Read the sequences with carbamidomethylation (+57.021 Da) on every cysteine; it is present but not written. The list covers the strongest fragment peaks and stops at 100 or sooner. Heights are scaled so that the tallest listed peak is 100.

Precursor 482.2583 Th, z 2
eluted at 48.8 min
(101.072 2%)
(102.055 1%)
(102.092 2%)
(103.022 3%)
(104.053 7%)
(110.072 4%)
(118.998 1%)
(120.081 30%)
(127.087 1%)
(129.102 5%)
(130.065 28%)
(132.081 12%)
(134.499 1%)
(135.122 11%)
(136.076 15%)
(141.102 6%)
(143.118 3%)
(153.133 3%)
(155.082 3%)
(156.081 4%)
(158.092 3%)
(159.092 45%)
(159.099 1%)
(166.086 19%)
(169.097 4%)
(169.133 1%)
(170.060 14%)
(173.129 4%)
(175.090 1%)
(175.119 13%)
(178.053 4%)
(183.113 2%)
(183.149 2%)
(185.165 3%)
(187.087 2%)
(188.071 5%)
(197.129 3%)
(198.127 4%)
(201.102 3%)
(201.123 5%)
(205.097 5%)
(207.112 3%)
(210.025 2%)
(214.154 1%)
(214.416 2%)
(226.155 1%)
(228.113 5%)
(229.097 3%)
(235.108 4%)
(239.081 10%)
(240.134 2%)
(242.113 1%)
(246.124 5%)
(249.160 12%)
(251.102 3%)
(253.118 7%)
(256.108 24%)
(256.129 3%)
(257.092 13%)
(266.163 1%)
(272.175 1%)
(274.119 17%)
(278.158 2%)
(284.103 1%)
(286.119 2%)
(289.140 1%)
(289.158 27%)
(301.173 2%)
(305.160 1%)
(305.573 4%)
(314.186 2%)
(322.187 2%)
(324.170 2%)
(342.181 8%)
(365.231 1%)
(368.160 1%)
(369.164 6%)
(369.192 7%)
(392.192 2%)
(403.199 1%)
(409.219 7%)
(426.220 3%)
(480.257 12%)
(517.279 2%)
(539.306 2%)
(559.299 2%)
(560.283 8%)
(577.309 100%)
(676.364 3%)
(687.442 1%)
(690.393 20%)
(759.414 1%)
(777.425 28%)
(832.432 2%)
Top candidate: WIDR(+6)SM(ox)K(+6)
Conf.: 45%
Close rivals: none
Observed mass: 962.502 Da
Identified fragments: 153.133: y1, 777.425: y6, 577.309: b4, 289.158: b4²⁺, 135.122: y1-H2O, 369.192: y3-H2O, 266.163: y4-H2O²⁺, 759.414: y6-H2O, 559.299: b4-H2O, 560.283: b4-NH3, 324.170: b5-NH3²⁺, 272.175: a2, 104.053: Imm-M, 159.092: Imm-W

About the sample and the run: The sample was prepared from Mus musculus. Sample conditions: treatment: pulsed SILAC heavy lysine diet. The protein sample was treated with trypsin for digestion. Fragmentation used: HCD.